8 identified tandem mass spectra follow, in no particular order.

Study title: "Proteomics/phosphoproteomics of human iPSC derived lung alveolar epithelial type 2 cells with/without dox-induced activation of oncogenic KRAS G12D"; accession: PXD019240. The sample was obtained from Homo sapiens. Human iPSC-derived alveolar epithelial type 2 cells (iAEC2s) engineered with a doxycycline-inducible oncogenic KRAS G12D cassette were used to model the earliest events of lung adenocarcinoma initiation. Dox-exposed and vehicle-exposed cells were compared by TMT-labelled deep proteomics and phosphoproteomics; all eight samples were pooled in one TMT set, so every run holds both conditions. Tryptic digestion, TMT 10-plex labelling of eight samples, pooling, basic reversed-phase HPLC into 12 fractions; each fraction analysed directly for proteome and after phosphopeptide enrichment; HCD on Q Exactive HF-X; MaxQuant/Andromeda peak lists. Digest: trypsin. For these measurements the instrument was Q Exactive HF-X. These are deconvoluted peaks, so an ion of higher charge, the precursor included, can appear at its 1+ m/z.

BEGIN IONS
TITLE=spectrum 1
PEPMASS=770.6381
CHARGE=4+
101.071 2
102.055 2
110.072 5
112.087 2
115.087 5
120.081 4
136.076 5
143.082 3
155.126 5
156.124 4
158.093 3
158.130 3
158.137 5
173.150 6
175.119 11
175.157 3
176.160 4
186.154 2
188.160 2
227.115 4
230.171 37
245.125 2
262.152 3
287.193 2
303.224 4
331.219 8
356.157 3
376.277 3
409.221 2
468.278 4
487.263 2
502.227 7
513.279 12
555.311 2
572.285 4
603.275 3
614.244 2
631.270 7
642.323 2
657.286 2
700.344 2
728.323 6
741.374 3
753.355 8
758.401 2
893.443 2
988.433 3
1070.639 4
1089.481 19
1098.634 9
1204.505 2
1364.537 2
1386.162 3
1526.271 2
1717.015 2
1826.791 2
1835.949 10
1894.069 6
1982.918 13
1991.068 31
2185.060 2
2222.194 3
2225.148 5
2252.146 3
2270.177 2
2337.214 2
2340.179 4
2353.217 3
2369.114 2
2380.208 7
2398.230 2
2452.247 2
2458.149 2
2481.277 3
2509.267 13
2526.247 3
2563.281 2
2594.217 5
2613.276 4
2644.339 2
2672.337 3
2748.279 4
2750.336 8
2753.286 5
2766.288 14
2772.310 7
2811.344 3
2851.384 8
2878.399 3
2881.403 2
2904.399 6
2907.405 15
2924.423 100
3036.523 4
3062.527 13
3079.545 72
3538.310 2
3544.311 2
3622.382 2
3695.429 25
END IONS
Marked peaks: 175.119 (y1), 262.152 (y2), 409.221 (y3), 572.285 (y4), 700.344 (y5), 988.433 (y7), 1089.481 (y8), 1204.505 (y9), 1364.537 (y10), 331.219 (b1), 468.278 (b2), 555.311 (b3), 741.374 (b5), 1098.634 (b6), 1991.068 (b11), 2252.146 (b13), 2380.208 (b14), 158.093 (y1-NH3), 245.125 (y2-NH3), 303.224 (a1), 1070.639 (a6), 3079.545 (p), 893.443 (internal PYK(+229.16)C(+57.02)D), 101.071 (imm Q), 102.055 (imm E), 110.072 (imm H), 112.087 (imm R-NH3), 120.081 (imm F), 136.076 (imm Y), 230.171 (cleaved tag)
Top hit: (+229.16)-THSGEK(+229.16)PYK(+229.16)C(+57.02)DTC(+57.02)QQYFSR
Confidence: 0.99
PTMs: a TMT 6/10/11-plex tag on the N-terminus, a TMT 6/10/11-plex tag on K6, a TMT 6/10/11-plex tag on K9, carbamidomethylation on C10 and carbamidomethylation on C13
Precursor neutral mass: 3078.523 Da
Stretches of unproven order: G4-E5, P7-K9

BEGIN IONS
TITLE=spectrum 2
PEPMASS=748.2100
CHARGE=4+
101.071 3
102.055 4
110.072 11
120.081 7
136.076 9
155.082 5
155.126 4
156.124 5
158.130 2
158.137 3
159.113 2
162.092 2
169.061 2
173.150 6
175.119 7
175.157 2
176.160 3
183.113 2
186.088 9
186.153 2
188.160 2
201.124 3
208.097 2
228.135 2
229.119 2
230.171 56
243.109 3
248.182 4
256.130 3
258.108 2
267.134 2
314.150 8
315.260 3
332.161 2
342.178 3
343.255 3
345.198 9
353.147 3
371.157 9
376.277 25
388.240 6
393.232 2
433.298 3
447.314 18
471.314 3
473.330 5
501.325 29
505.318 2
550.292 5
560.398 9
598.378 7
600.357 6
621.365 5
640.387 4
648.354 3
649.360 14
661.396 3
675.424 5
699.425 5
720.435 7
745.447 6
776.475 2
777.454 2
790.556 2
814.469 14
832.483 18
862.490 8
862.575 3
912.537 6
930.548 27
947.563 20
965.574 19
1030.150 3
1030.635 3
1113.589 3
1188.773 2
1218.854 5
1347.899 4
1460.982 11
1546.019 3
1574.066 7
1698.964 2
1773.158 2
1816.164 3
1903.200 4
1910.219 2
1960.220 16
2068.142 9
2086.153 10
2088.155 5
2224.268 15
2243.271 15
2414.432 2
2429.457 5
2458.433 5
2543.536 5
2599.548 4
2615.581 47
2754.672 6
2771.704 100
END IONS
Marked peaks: 376.277 (y1), 790.556 (y3), 1218.854 (y5), 1347.899 (y6), 1460.982 (y7), 1574.066 (y8), 1816.164 (y10), 1903.200 (y11), 1960.220 (y12), 1030.150 (y13++), 388.240 (b2), 501.325 (b3), 598.378 (b4), 745.447 (b5), 832.483 (b6), 814.469 (b6-H2O), 473.330 (a3), 314.150 (internal PFS-H2O), 332.161 (internal PFS), 101.071 (imm Q), 102.055 (imm E), 120.081 (imm F), 230.171 (cleaved tag)
Top hit: (+229.16)-ASIPFSVVGSNQLIEAK(+229.16)GK(+229.16)K(+229.16)
Confidence: 0.99
PTMs: a TMT 6/10/11-plex tag on the N-terminus, a TMT 6/10/11-plex tag on K17, a TMT 6/10/11-plex tag on K19 and a TMT 6/10/11-plex tag on K20
Precursor neutral mass: 2988.811 Da
Stretches of unproven order: A1-S2, N11-Q12, A16-K17, G18-K19

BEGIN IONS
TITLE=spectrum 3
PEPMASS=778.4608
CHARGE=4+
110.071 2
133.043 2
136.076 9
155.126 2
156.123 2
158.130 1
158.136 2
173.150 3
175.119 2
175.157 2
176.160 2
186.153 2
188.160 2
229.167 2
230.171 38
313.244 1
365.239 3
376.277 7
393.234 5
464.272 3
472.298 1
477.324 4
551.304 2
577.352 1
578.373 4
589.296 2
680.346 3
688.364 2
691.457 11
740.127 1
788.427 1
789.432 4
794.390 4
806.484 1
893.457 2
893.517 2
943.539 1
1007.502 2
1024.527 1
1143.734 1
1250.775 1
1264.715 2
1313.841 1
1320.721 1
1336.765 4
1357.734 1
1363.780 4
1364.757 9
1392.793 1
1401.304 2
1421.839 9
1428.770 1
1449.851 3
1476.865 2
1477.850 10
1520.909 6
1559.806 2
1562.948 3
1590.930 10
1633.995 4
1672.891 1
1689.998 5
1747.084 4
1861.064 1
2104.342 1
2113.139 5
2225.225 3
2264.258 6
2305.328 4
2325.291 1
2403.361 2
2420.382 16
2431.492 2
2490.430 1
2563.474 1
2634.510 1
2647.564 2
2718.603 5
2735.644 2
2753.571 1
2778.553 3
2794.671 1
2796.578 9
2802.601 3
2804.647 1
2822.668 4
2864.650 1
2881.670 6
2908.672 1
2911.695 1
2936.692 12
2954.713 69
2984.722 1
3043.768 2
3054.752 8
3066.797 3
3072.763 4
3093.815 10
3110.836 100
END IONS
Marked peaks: 376.277 (y1), 477.324 (y2), 578.373 (y3), 691.457 (y4), 806.484 (y5), 893.517 (y6), 1250.775 (y7), 1421.839 (y9), 1520.909 (y10), 1633.995 (y11), 1747.084 (y12), 2104.342 (y13), 740.127 (y14+++), 2431.492 (y16), 2647.564 (y18), 2718.603 (y19), 393.234 (b1), 464.272 (b2), 551.304 (b3), 680.346 (b4), 794.390 (b5), 893.457 (b6), 1007.502 (b7), 1364.757 (b8), 1477.850 (b9), 1590.930 (b10), 1689.998 (b11), 1861.064 (b13), 2420.382 (b16), 2634.510 (b18), 2403.361 (b16-NH3), 365.239 (a1), 1336.765 (a8), 1449.851 (a9), 3110.836 (p), 136.076 (imm Y), 230.171 (cleaved tag)
Top hit: (+229.16)-YASENVNK(+229.16)LLVGNK(+229.16)SDLTTK(+229.16)
Confidence: 0.99
PTMs: a TMT 6/10/11-plex tag on the N-terminus, a TMT 6/10/11-plex tag on K8, a TMT 6/10/11-plex tag on K14 and a TMT 6/10/11-plex tag on K20
Precursor neutral mass: 3109.814 Da
Stretches of unproven order: G12-N13

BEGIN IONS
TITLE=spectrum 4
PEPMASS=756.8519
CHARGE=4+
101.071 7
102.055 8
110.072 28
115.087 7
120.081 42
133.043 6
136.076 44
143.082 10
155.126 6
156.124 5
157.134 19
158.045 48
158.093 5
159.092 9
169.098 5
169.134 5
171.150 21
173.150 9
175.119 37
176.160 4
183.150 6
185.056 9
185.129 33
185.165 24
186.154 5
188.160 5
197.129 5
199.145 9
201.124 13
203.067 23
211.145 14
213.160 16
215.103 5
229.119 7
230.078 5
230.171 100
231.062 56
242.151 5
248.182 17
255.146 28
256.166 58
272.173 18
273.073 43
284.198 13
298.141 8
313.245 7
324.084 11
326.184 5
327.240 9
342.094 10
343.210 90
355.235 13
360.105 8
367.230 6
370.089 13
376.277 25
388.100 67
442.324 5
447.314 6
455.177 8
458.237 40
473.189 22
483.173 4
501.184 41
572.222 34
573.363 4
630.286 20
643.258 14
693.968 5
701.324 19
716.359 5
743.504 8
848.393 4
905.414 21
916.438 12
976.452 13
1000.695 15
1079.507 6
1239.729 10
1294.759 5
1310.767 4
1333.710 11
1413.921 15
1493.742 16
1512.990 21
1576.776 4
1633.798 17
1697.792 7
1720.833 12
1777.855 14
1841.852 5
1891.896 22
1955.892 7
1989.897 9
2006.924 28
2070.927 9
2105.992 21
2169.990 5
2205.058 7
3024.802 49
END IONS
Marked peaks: 175.119 (y1), 272.173 (y2), 343.210 (y3), 458.237 (y4), 630.286 (y6), 701.324 (y7), 848.393 (y8), 905.414 (y9), 976.452 (y10), 1333.710 (y11), 1493.742 (y12), 1697.792 (y14), 1841.852 (y16), 1955.892 (y17), 2070.927 (y18), 2169.990 (y19), 158.045 (b1), 273.073 (b2), 388.100 (b3), 501.184 (b4), 572.222 (b5), 643.258 (b6), 158.093 (y1-NH3), 255.146 (y2-NH3), 326.184 (y3-NH3), 1576.776 (y13-CH4SO), 1633.798 (y14-CH4SO), 1720.833 (y15-CH4SO), 1777.855 (y16-CH4SO), 1891.896 (y17-CH4SO), 2006.924 (y18-CH4SO), 2105.992 (y19-CH4SO), 2205.058 (y20-CH4SO), 370.089 (b3-H2O), 483.173 (b4-H2O), 360.105 (a3), 473.189 (a4), 256.166 (internal IAA), 284.198 (internal ALV), 355.235 (internal AALV), 120.081 (imm F), 133.043 (imm C(cam)), 230.171 (cleaved tag)
Top hit: (+42.01)-DDDIAALVVDNGSGM(+15.99)C(+57.02)K(+229.16)AGFAGDDAPR
Confidence: 0.99
PTMs: acetylation on the N-terminus, oxidation on M15, carbamidomethylation on C16 and a TMT 6/10/11-plex tag on K17
Precursor neutral mass: 3023.378 Da
Stretches of unproven order: L7-V8, G12-S13, G14-M15, G22-D23

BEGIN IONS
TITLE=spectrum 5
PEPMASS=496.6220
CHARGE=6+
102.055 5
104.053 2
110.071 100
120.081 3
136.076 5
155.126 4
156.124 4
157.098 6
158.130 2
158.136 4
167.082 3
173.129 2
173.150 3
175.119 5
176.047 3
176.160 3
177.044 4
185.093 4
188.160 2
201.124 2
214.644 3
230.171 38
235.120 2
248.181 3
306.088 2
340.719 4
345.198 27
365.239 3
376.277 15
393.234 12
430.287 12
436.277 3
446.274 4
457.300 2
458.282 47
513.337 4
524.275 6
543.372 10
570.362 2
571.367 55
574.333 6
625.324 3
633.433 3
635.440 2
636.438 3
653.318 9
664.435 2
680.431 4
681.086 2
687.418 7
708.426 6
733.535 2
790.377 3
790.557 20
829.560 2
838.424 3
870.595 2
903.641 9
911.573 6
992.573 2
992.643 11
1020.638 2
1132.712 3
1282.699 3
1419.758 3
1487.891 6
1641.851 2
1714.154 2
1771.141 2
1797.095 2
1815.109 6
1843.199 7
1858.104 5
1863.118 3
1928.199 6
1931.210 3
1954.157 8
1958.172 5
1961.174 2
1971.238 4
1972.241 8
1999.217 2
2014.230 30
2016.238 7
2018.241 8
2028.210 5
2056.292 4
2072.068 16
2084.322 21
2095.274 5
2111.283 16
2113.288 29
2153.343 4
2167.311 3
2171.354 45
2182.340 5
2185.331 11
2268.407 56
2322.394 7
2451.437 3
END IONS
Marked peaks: 376.277 (y1), 733.535 (y2), 790.557 (y3), 903.641 (y4), 1132.712 (y6), 1771.141 (y10), 2056.292 (y12), 2185.331 (y13), 2322.394 (y14), 2451.437 (y15), 393.234 (b1), 524.275 (b2), 653.318 (b3), 790.377 (b4), 2072.068 (b13), 2167.311 (y13-H2O), 1641.851 (b9-NH3), 365.239 (a1), 625.324 (a3), 102.055 (imm E), 104.053 (imm M), 110.071 (imm H), 136.076 (imm Y), 230.171 (cleaved tag)
Top hit: (+229.16)-YMEHEERPK(+229.16)ALNDLGK(+229.16)K(+229.16)
Confidence: 0.99
PTMs: a TMT 6/10/11-plex tag on the N-terminus, a TMT 6/10/11-plex tag on K9, a TMT 6/10/11-plex tag on K16 and a TMT 6/10/11-plex tag on K17
Precursor neutral mass: 2973.688 Da
Stretches of unproven order: E6-R7, P8-L11, N12-D13

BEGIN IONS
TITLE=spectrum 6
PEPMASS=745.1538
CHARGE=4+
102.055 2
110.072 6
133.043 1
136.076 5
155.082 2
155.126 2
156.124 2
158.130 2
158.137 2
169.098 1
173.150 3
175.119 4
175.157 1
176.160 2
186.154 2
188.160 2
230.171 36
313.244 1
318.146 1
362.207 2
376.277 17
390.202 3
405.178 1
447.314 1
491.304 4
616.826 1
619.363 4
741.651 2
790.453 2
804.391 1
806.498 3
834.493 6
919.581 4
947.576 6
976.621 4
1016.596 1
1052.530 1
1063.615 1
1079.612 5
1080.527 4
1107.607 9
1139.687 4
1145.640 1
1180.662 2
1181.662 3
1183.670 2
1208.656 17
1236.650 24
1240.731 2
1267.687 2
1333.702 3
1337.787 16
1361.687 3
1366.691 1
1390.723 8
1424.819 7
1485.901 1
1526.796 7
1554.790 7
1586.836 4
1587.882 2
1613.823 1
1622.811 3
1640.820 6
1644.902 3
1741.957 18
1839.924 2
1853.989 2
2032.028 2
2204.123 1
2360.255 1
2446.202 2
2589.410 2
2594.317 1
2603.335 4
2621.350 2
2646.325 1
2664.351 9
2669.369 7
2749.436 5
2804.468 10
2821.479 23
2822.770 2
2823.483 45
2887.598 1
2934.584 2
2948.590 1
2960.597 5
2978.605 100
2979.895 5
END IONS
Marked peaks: 376.277 (y1), 491.304 (y2), 619.363 (y3), 976.621 (y4), 1139.687 (y5), 1240.731 (y6), 1337.787 (y7), 1424.819 (y8), 1587.882 (y9), 1644.902 (y10), 1741.957 (y11), 390.202 (b1), 834.493 (b3), 947.576 (b4), 1107.607 (b5), 1236.650 (b6), 1333.702 (b7), 1390.723 (b8), 1640.820 (b10), 1622.811 (b10-H2O), 362.207 (a1), 806.498 (a3), 919.581 (a4), 1079.612 (a5), 1208.656 (a6), 318.146 (internal PGY), 405.178 (internal PGYS), 102.055 (imm E), 133.043 (imm C(cam)), 136.076 (imm Y), 230.171 (cleaved tag)
Top hit: (+229.16)-C(+57.02)SK(+229.16)IC(+57.02)EPGYSPTYK(+229.16)QDK(+229.16)
Confidence: 0.99
PTMs: a TMT 6/10/11-plex tag on the N-terminus, carbamidomethylation on C1, a TMT 6/10/11-plex tag on K3, carbamidomethylation on C5, a TMT 6/10/11-plex tag on K14 and a TMT 6/10/11-plex tag on K17
Precursor neutral mass: 2976.586 Da
Stretches of unproven order: S2-K3

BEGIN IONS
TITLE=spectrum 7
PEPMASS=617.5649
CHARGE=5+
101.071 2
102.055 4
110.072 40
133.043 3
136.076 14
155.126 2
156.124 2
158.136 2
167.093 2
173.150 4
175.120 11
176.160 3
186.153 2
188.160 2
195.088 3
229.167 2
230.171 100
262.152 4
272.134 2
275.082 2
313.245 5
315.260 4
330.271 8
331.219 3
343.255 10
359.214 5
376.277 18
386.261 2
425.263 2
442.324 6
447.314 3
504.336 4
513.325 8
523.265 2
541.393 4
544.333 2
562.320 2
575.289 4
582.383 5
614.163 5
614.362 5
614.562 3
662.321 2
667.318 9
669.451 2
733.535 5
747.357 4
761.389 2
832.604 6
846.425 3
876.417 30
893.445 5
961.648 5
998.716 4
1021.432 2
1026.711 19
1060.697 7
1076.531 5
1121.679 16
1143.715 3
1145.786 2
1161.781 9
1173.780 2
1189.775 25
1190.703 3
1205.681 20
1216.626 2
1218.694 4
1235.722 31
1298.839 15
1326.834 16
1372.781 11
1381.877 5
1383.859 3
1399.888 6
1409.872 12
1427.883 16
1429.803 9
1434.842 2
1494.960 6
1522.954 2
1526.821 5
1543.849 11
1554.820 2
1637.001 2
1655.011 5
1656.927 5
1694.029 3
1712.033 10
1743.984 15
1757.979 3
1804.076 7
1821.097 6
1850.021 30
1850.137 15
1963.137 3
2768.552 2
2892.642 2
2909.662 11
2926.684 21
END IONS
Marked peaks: 376.277 (y1), 733.535 (y2), 832.604 (y3), 961.648 (y4), 1121.679 (y5), 1235.722 (y6), 1372.781 (y7), 1429.803 (y8), 1543.849 (y9), 1656.927 (y10), 1757.979 (y11), 343.255 (b1), 442.324 (b2), 541.393 (b3), 669.451 (b4), 1026.711 (b5), 1189.775 (b6), 1326.834 (b7), 1427.883 (b8), 1655.011 (b10), 1712.033 (b11), 1963.137 (b13), 1218.694 (y6-NH3), 1526.821 (y9-NH3), 1409.872 (b8-H2O), 1522.954 (b9-H2O), 1637.001 (b10-H2O), 1694.029 (b11-H2O), 315.260 (a1), 998.716 (a5), 1161.781 (a6), 1298.839 (a7), 1399.888 (a8), 614.163 (p-NH3^5), 167.093 (internal GH-CO), 195.088 (internal GH), 275.082 (internal NC(+57.02)), 101.071 (imm Q), 102.055 (imm E), 110.072 (imm H), 133.043 (imm C(cam)), 136.076 (imm Y), 230.171 (cleaved tag), 614.362 (p-NH3^5 isotope), 614.562 (p-NH3^5 2nd isotope)
Top hit: (+229.16)-IVVQK(+229.16)YHTINGHNC(+57.02)EVK(+229.16)K(+229.16)
Confidence: 0.99
PTMs: a TMT 6/10/11-plex tag on the N-terminus, a TMT 6/10/11-plex tag on K5, carbamidomethylation on C14, a TMT 6/10/11-plex tag on K17 and a TMT 6/10/11-plex tag on K18
Precursor neutral mass: 3082.788 Da
Stretches of unproven order: none

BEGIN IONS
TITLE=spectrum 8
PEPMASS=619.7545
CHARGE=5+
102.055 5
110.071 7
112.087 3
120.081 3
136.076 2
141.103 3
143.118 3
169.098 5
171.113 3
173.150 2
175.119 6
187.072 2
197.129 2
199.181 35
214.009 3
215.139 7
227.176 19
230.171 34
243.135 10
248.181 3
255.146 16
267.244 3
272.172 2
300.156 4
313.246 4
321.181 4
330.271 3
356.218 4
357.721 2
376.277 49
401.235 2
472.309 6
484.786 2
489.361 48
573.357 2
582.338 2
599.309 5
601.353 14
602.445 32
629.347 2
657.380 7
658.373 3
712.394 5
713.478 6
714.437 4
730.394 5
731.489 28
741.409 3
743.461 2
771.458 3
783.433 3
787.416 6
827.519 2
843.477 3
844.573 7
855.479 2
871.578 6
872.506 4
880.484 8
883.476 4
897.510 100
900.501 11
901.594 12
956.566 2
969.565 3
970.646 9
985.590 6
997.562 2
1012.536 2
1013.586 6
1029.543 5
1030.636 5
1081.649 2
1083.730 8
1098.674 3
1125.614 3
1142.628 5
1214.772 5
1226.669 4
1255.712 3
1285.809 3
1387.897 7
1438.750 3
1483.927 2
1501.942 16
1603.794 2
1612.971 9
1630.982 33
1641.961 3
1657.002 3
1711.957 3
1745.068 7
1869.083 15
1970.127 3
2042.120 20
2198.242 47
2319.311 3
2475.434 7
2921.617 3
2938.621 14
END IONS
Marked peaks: 175.119 (y1), 897.510 (y8), 1012.536 (y9), 1125.614 (y10), 1226.669 (y11), 1438.750 (y13), 401.235 (b2), 871.578 (b4), 970.646 (b5), 1083.730 (b6), 1214.772 (b7), 1285.809 (b8), 1657.002 (b11), 1869.083 (b13), 1970.127 (b14), 657.380 (b14+++), 2198.242 (b16), 599.309 (y5-NH3), 300.156 (y5-NH3++), 712.394 (y6-NH3), 783.433 (y7-NH3), 880.484 (y8-NH3), 112.087 (imm R-NH3), 230.171 (cleaved tag)
Top hit: (+229.16)-GNIK(+229.16)VLMATNRPDTLDPALMRPGR
Confidence: 0.98
PTMs: a TMT 6/10/11-plex tag on the N-terminus and a TMT 6/10/11-plex tag on K4
Precursor neutral mass: 3093.736 Da
Stretches of unproven order: G1-N2, I3-K4, T9-R11, P12-D13, P17-G23